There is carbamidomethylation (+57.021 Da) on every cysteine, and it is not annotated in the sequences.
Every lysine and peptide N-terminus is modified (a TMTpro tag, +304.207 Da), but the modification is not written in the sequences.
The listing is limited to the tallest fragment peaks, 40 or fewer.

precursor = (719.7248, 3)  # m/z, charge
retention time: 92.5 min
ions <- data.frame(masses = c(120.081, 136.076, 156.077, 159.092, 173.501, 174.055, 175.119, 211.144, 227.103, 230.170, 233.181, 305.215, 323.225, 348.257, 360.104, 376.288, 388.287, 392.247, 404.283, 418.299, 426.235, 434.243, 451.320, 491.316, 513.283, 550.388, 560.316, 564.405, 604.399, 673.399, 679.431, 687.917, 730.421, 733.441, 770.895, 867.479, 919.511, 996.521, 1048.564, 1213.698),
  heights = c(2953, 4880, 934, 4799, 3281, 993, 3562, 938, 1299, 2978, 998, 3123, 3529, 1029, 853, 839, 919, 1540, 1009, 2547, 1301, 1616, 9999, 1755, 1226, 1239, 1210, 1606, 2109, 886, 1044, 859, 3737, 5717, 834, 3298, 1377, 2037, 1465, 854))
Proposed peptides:
- SVIEWEIEHGLLNSAR, 0.99
Explained intensity: 42%
Cleavages seen: 11 of 15
Order taken from the database: W5-E6, L12-A15
Assignments:
- 733.441: b_4
- 159.092: imm W
- 730.421: y_7
- 175.119: y_1
- 867.479: y_8
- 305.215: intact tag
- 604.399: b_3
- 996.521: y_9
- 491.316: b_2
- 434.243: y_8(2+)
- 392.247: b_1
- 1048.564: b_6
- 560.316: y_5
- 673.399: y_6

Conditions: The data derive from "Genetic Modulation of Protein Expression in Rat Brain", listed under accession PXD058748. The sample under study is from Rattus norvegicus. Experimental condition: material: whole brain. Enzyme used for proteolysis: trypsin. Which instrument and fragmentation? Orbitrap Fusion and HCD.